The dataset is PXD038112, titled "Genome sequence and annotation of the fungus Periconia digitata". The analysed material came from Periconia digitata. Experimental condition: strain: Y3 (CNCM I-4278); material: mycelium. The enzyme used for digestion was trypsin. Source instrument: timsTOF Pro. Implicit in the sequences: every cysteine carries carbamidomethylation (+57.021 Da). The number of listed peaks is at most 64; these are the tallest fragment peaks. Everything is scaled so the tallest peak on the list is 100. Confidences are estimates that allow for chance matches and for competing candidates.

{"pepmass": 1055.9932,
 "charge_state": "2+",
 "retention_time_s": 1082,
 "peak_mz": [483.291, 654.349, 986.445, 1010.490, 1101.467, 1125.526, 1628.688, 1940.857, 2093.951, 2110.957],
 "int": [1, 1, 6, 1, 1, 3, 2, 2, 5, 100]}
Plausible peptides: {"VAQAIGGGGGGGGADPGDDDLQAR": "60%"}
Ion assignments:
b5: 483.291
b8: 654.349
y9: 986.445
b14: 1010.490
y10: 1101.467
b15: 1125.526
y19: 1628.688
y22: 1940.857
p: 2110.957